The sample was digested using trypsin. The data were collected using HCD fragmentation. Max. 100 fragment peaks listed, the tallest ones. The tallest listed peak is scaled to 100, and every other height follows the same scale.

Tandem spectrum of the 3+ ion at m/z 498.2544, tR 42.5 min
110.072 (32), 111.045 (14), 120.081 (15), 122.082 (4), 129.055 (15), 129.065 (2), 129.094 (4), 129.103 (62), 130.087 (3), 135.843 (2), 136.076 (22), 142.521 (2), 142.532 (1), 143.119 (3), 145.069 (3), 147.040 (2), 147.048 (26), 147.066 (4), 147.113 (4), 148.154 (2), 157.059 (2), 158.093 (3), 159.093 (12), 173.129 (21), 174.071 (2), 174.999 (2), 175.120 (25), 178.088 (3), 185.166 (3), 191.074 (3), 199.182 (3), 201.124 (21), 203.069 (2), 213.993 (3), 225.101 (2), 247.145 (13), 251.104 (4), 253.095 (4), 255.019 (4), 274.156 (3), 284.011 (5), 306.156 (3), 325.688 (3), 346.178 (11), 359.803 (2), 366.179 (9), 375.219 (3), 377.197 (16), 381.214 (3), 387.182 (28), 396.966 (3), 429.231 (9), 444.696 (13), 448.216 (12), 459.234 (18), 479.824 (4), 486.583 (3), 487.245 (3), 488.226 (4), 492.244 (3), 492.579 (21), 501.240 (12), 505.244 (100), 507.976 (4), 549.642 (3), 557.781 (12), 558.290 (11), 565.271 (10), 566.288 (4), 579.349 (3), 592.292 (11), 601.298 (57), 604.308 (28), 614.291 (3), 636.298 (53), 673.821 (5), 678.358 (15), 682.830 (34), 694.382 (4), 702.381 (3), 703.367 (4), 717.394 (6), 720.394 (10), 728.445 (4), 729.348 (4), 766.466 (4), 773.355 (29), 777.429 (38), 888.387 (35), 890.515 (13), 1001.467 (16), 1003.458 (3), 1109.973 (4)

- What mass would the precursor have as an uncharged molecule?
  1491.741 Da [(m/z − 1.00728) × 3].

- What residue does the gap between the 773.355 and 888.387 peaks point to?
  The observed gap, 115.032, agrees with the residue mass of aspartate (D), 115.027.

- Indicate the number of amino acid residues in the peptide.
  Number of residues: 12.

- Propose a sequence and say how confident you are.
  KYSLLDHMQAMR
Reliability: confident, 99%
Runners-up: none in contention

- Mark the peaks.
  y10++ = 601.298; y5 = 636.298; y7 = 888.387; y11++ = 682.830; imm(H) = 110.072; y6 = 773.355; y6++ = 387.182; y1 = 175.120; imm(Y) = 136.076; prec-NH3+++ = 492.579; internal SL = 201.124; internal SL-CO = 173.129; y3 = 377.197; y8 = 1001.467; y7++ = 444.696; y8++ = 501.240; y9++ = 557.781; y10-H2O++ = 592.292; b6 = 720.394; internal LDH = 366.179; b7++ = 429.231; y11-H2O++ = 673.821; internal DH = 253.095; internal YS = 251.104; b6-NH3 = 703.367; y4-NH3 = 488.226; y1-NH3 = 158.093; prec-H2O+++ = 492.244; b6-H2O = 702.381; y4-H2O = 487.245; b2-H2O = 274.156; y2-NH3++ = 145.069; internal DH-CO = 225.101

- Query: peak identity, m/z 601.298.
  The peak at m/z 601.298 is y10++: the last 10 residues (SLLDHMQAMR), charge 2+.

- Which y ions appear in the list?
  y1, y3, y5, y6, y7, y8, y9, y10 and y11.